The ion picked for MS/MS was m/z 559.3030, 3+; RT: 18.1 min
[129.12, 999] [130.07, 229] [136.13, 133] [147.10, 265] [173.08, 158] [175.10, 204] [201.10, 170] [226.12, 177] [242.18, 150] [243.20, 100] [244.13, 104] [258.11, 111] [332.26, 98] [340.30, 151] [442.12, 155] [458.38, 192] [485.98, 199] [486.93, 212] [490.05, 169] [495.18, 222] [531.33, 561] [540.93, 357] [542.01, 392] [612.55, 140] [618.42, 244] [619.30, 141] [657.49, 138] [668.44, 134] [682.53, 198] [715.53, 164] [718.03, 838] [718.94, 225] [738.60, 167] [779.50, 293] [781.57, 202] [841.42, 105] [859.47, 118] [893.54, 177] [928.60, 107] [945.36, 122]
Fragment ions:
* 147.10 = y1 +K
* 490.05 = y4 +TIE
* 618.42 = y5 +K
* 859.47 = y7 +QI
* 495.18 = y8^2 +E
* 682.53 = y11^2 +EMD
* 718.03 = y12^2 +A
* 242.18 = b2 +LK
* 442.12 = b4 +AE
* 945.36 = b8
* 129.12 = y1-18
* 258.11 = y2-18
Candidate: LKAEMDEQIKTIEK
Conf.: confident
PTMs: none; Monoisotopic mass: 1674.8862 Da; Explained intensity: 40%; Bonds covered: 9 of 13

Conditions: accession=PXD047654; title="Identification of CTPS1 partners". The biological material was derived from Homo sapiens. Sample details: strain: HEK293T; material: cells; extract: GFP-Trap immunoprecipitate, on-bead tryptic digest. The protein sample was treated with trypsin for digestion. Fragmentation was carried out by HCD, with Orbitrap Fusion as the instrument. Fragment masses are of low resolution, good to about 0.5 m/z.